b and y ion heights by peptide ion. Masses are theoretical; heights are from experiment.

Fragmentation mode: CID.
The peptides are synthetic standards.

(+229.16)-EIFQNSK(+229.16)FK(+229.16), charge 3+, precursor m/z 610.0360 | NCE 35
359.213 0.38 <b(1)>
376.276 0.21 <y(1)>
440.805 0.12 <y(3)++>
472.297 0.23 <b(2)>
484.321 0.33 <y(4)++>
523.344 0.27 <y(2)>
541.342 0.20 <y(5)++>
605.371 0.03 <y(6)++>
619.365 0.12 <b(3)>
653.382 0.29 <b(7)++>
678.906 0.55 <y(7)++>
726.916 0.33 <b(8)++>
735.448 1.00 <y(8)++>
747.424 0.09 <b(4)>
861.467 0.10 <b(5)>
880.602 0.04 <y(3)>
948.499 0.04 <b(6)>
967.634 0.04 <y(4)>
1081.677 0.03 <y(5)>

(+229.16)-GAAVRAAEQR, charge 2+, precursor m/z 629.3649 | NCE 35
287.192 0.04 <b(1)>
303.178 0.57 <y(2)>
358.229 0.03 <b(2)>
413.758 0.03 <b(7)++>
429.266 0.04 <b(3)>
432.220 0.03 <y(3)>
450.754 0.03 <y(8)++>
478.280 0.11 <b(8)++>
486.273 0.07 <y(9)++>
503.257 0.03 <y(4)>
528.334 0.10 <b(4)>
542.309 0.17 <b(9)++>
574.294 0.14 <y(5)>
684.435 0.04 <b(5)>
755.473 0.01 <b(6)>
826.510 0.04 <b(7)>
829.464 0.03 <y(7)>
900.501 0.03 <y(8)>
955.552 1.00 <b(8)>
1083.611 0.19 <b(9)>

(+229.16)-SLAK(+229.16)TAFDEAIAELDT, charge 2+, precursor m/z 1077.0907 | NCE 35
501.323 0.01 <b(3)>
548.256 0.01 <y(5)>
646.884 0.20 <b(8)++>
711.406 0.11 <b(9)++>
732.377 0.03 <y(7)>
746.924 0.31 <b(10)++>
803.466 0.38 <b(11)++>
826.933 0.03 <y(13)++>
838.985 0.36 <b(12)++>
858.581 0.04 <b(4)>
861.420 0.02 <y(8)>
862.451 0.02 <y(14)++>
903.506 0.71 <b(13)++>
918.993 0.07 <y(15)++>
960.048 0.39 <b(14)++>
976.447 0.04 <y(9)>
1017.562 1.00 <b(15)++>
1030.666 0.10 <b(6)>
1177.734 0.02 <b(7)>
1292.761 0.05 <b(8)>
1421.804 0.06 <b(9)>
1492.841 0.03 <b(10)>
1605.925 0.02 <b(11)>

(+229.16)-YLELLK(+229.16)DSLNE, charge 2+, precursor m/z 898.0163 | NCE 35
393.234 0.10 <b(1)>
506.318 0.07 <b(2)>
524.298 0.02 <y(7)++>
609.897 0.16 <b(6)++>
635.360 0.21 <b(3)>
645.361 0.01 <y(9)++>
667.410 1.00 <b(7)++>
701.903 0.05 <y(10)++>
710.926 0.22 <b(8)++>
748.444 0.13 <b(4)>
767.468 0.20 <b(9)++>
824.490 0.60 <b(10)++>
861.528 0.12 <b(5)>
934.504 0.14 <y(6)>
1047.588 0.11 <y(7)>
1160.672 0.15 <y(8)>
1218.786 0.02 <b(6)>
1289.715 0.08 <y(9)>
1333.813 0.02 <b(7)>
1402.799 0.10 <y(10)>
1420.845 0.01 <b(8)>

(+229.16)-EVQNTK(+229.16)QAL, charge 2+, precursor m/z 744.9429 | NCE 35
331.198 0.06 <y(3)>
359.213 0.23 <b(1)>
458.281 0.17 <b(2)>
516.306 0.02 <y(7)++>
565.840 0.08 <y(8)++>
579.848 0.34 <b(6)++>
586.340 0.17 <b(3)>
643.877 0.89 <b(7)++>
679.396 1.00 <b(8)++>
688.456 0.55 <y(4)>
700.383 0.18 <b(4)>
789.503 0.09 <y(5)>
801.430 0.07 <b(5)>
903.546 0.16 <y(6)>
1031.605 0.19 <y(7)>
1130.673 0.21 <y(8)>
1158.688 0.02 <b(6)>

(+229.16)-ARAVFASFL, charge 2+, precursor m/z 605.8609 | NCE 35
279.170 0.17 <y(2)>
301.207 0.02 <b(1)>
314.211 0.05 <b(4)++>
366.202 0.01 <y(3)>
387.745 0.13 <b(5)++>
423.263 0.23 <b(6)++>
437.239 0.01 <y(4)>
457.308 0.16 <b(2)>
466.779 1.00 <b(7)++>
528.346 0.05 <b(3)>
540.314 0.84 <b(8)++>
584.308 0.06 <y(5)>
627.414 0.06 <b(4)>
774.482 0.09 <b(5)>
845.519 0.22 <b(6)>
910.515 0.02 <y(8)>
932.552 0.43 <b(7)>
1079.620 0.08 <b(8)>

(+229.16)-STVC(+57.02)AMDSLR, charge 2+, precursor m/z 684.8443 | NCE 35
288.203 0.03 <y(2)>
317.202 0.11 <b(1)>
375.235 0.89 <y(3)>
418.250 0.11 <b(2)>
476.223 0.03 <y(8)++>
490.262 0.06 <y(4)>
517.318 0.19 <b(3)>
621.302 0.16 <y(5)>
677.349 0.32 <b(4)>
692.340 0.03 <y(6)>
748.386 0.24 <b(5)>
852.370 0.17 <y(7)>
879.427 0.15 <b(6)>
951.439 0.10 <y(8)>
994.453 1.00 <b(7)>
1052.486 0.12 <y(9)>
1081.486 0.14 <b(8)>
1194.570 0.09 <b(9)>

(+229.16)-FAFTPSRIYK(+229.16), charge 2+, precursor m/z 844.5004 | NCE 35
376.276 0.32 <y(1)>
377.239 0.60 <b(1)>
448.276 0.72 <b(2)>
496.808 0.08 <y(6)++>
518.792 0.07 <b(7)++>
539.339 0.29 <y(2)>
547.332 0.04 <y(7)++>
575.335 0.06 <b(8)++>
595.344 0.64 <b(3)>
620.866 0.07 <y(8)++>
652.423 0.47 <y(3)>
656.866 0.36 <b(9)++>
696.392 0.76 <b(4)>
793.445 0.03 <b(5)>
808.524 0.18 <y(4)>
880.477 0.04 <b(6)>
895.556 0.06 <y(5)>
992.609 1.00 <y(6)>
1036.578 0.12 <b(7)>
1093.657 0.47 <y(7)>
1149.662 0.10 <b(8)>
1240.725 0.62 <y(8)>
1311.762 0.71 <y(9)>
1312.725 0.79 <b(9)>

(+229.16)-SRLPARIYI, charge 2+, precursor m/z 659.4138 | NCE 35
282.679 0.01 <y(4)++>
295.165 0.05 <y(2)>
317.202 0.04 <b(1)>
318.197 0.02 <y(5)++>
377.742 0.03 <b(5)++>
408.249 0.03 <y(3)>
455.793 0.42 <b(6)++>
473.303 0.23 <b(2)>
501.316 0.09 <y(8)++>
512.335 0.32 <b(7)++>
564.350 0.08 <y(4)>
586.387 0.19 <b(3)>
593.867 1.00 <b(8)++>
635.388 0.23 <y(5)>
683.440 0.01 <b(4)>
732.440 0.22 <y(6)>
754.477 0.05 <b(5)>
845.524 0.29 <y(7)>
910.578 0.04 <b(6)>
1001.625 0.02 <y(8)>

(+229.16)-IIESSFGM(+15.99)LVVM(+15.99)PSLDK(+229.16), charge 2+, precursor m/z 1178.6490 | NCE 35
376.276 0.27 <y(1)>
456.338 0.07 <b(2)>
585.381 0.20 <b(3)>
672.413 0.13 <b(4)>
759.445 0.13 <b(5)>
788.472 1.00 <y(5)>
906.513 0.13 <b(6)>
935.507 0.40 <y(6)>
963.535 0.20 <b(7)>
1034.575 0.33 <y(7)>
1110.570 0.20 <b(8)>
1133.644 0.20 <y(8)>
1223.654 0.20 <b(9)>
1246.728 0.13 <y(9)>
1322.723 0.47 <b(10)>
1421.791 0.53 <b(11)>
1450.785 0.07 <y(11)>
1568.827 0.33 <b(12)>
1981.022 0.07 <b(16)>

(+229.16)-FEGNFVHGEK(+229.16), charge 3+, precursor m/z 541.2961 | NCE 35
350.203 1.00 <y(4)++>
376.276 0.15 <y(1)>
377.239 0.03 <b(1)>
399.737 0.05 <y(5)++>
473.271 0.02 <y(6)++>
505.318 0.18 <y(2)>
506.281 0.08 <b(2)>
530.293 0.02 <y(7)++>
530.774 0.50 <b(7)++>
558.804 0.02 <y(8)++>
559.285 0.10 <b(8)++>
562.340 0.97 <y(3)>
563.303 0.24 <b(3)>
623.806 0.08 <b(9)++>
677.346 0.23 <b(4)>
699.399 0.50 <y(4)>
798.467 0.02 <y(5)>
824.414 0.33 <b(5)>
923.482 0.61 <b(6)>

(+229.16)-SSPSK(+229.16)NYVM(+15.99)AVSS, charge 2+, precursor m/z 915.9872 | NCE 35
317.202 0.01 <b(1)>
404.234 0.03 <b(2)>
530.314 0.02 <b(6)++>
611.845 0.09 <b(7)++>
661.379 0.21 <b(8)++>
734.897 0.17 <b(9)++>
770.416 0.50 <b(10)++>
819.950 1.00 <b(11)++>
863.466 0.40 <b(12)++>
945.577 0.02 <b(5)>
1059.620 0.02 <b(6)>
1222.683 0.03 <b(7)>
1321.752 0.07 <b(8)>
1427.740 0.05 <y(11)>
1514.772 0.02 <y(12)>